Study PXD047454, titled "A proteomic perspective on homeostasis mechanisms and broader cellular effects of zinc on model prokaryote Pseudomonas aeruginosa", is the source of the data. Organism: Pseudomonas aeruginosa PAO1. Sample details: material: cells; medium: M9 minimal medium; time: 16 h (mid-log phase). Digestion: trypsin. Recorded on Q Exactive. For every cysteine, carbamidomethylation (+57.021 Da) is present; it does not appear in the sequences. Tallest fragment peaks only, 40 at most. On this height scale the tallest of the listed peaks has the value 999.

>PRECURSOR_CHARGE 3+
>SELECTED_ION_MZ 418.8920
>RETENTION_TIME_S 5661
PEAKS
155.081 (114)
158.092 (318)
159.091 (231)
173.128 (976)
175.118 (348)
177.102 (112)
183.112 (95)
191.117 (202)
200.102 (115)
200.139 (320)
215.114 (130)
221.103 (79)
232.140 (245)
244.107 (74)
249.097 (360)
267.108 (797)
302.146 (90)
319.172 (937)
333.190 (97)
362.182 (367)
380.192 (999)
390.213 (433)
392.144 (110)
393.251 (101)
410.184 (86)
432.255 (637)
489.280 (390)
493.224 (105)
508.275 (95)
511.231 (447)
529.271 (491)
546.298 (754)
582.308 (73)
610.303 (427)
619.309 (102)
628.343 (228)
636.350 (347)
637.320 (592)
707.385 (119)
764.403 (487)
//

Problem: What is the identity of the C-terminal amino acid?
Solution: Arginine (R).

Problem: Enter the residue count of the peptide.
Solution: 11 residues long.

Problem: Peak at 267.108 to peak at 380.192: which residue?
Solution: The gap comes to 113.084. The residue that fits is leucine or isoleucine (L/I), residue mass 113.084.

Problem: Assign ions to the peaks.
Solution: 175.12 -> y1; 232.14 -> y2; 319.17 -> y3; 432.26 -> y4; 546.30 -> y5; 267.11 -> b2; 380.19 -> b3; 511.23 -> b4; 610.30 -> b5; 158.09 -> y1-17; 215.11 -> y2-17; 302.15 -> y3-17; 529.27 -> y5-17; 628.34 -> y6-17; 249.10 -> b2-18; 362.18 -> b3-18; 493.22 -> b4-18; 582.31 -> a5

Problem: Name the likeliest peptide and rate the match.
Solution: EHIMVVNLSGR - almost certain, 99%

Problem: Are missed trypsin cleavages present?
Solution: Count: 0.